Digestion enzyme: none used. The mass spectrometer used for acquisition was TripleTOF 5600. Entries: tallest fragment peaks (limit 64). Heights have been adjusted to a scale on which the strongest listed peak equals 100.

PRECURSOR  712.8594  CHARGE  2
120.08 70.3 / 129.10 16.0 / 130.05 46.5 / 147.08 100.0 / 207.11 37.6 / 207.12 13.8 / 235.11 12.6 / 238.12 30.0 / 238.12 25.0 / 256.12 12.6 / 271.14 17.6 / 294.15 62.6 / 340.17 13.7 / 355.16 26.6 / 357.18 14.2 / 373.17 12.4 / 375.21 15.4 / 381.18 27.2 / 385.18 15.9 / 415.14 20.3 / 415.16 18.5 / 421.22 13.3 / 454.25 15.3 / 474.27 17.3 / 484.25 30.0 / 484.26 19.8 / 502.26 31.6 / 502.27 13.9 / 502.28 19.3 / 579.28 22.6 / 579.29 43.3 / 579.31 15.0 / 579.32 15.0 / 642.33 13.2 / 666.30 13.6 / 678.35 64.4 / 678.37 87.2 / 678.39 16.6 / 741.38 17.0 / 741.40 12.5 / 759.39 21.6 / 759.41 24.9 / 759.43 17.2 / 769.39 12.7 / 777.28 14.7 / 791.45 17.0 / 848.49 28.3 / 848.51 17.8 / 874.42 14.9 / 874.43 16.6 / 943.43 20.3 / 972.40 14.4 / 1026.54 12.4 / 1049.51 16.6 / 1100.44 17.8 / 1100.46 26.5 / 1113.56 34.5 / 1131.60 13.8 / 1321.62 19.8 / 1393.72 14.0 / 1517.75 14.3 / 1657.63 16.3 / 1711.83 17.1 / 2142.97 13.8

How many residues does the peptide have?
14 residues.

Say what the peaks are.
147.08: y1; 294.15: y2; 381.18: y3; 502.27: b5; 759.41: b8; 874.43: b9; 130.05: y1-17; 238.12: b3-18; 385.18: b4-18; 484.26: b5-18; 642.33: b7-18; 741.40: b8-18; 1026.54: b11-18; 1113.56: b12-18; 474.27: a5; 373.17: SAVD internal; 120.08: imm(F)

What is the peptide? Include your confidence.
GPTFVSAVDGLSFQ - confident

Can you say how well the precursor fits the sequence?
Calculation gives m/z 712.8564, hence an error of +4.1 ppm.

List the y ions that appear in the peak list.
y1, y2 and y3.

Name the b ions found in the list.
b5, b8 and b9.

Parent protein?
HLA class II histocompatibility antigen, DM alpha chain (HLA-DMA, P28067), residues 172 to 185.